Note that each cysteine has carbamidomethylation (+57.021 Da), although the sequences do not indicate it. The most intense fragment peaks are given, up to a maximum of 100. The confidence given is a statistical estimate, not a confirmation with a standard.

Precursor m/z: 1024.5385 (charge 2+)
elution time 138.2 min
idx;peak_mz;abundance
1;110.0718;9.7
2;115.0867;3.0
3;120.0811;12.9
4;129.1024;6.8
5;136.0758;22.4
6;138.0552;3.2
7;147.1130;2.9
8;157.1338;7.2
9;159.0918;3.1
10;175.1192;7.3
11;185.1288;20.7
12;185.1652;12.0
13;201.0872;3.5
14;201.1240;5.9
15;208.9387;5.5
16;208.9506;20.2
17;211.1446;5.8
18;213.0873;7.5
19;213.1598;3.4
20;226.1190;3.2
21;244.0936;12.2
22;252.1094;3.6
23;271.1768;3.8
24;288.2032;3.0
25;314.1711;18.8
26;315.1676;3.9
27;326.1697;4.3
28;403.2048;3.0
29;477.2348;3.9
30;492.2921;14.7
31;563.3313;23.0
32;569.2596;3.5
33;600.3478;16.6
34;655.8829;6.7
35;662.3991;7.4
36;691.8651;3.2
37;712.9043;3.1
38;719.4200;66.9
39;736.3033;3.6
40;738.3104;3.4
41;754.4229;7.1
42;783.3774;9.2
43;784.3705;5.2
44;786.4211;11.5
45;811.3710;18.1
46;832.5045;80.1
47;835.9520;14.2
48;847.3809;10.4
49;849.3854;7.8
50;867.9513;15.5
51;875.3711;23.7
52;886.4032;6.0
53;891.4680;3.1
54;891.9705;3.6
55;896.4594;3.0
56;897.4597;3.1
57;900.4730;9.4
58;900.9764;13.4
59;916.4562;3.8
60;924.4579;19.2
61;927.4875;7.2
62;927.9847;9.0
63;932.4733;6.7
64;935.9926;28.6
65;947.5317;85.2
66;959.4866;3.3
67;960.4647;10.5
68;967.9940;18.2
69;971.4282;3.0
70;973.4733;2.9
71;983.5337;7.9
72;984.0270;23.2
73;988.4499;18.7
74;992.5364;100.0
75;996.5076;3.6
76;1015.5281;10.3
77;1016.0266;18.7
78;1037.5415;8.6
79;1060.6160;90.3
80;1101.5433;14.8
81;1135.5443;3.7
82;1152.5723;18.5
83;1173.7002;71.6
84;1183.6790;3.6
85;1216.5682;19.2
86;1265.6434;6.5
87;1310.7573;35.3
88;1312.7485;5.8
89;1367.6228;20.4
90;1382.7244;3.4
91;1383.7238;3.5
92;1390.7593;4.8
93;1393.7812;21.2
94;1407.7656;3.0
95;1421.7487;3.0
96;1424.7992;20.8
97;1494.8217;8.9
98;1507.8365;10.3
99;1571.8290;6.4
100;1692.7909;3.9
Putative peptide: IAEYM(+15.99)NHLIDIGVAGFRI (0.50) or IAEYM(+15.99)NHLIDIGVAGFRL (0.50)
Marked peaks, taking the likeliest candidate: 110.07 imm. H, 120.08 imm. F, 136.08 imm. Y, 157.13 a2, 185.13 b2, 201.09 internal AE, 252.11 internal NH, 271.18 y2-NH3, 288.20 y2, 314.17 b3, 477.23 b4, 492.29 y4, 563.33 y5, 655.88 y12++, 662.40 y6, 712.90 y13++, 719.42 y7, 738.31 b6, 754.42 y14-CH4SO++, 786.42 y14++, 811.37 b7-CH4SO, 832.50 y8, 835.95 y15-CH4SO++, 847.38 a7, 867.95 y15++, 875.37 b7, 900.47 y16-CH4SO++, 900.98 y16-CH4SO++ isotope, 924.46 b8-CH4SO, 932.47 y16++, 935.99 y17-CH4SO++, 947.53 y9, 959.49 y17-NH3++, 960.46 a8, 967.99 y17++, 971.43 b8-NH3, 988.45 b8, 992.54 prec-CH4SO++, 1015.53 prec-H2O++, 1016.03 prec-NH3++, 1037.54 b9-CH4SO, 1060.62 y10, 1101.54 b9, 1152.57 b10-CH4SO, 1173.70 y11, 1216.57 b10, 1310.76 y12, 1407.77 y13-NH3, 1421.75 b13-CH4SO, 1424.80 y13, 1507.84 y14-CH4SO, 1571.83 y14

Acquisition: Sample from Homo sapiens. The sample: material: stimulated saliva; extract: LysC and trypsin digest; method: nano-LC C18 reversed phase, Q Exactive HF, top12 DDA HCD. The fragments were produced by HCD.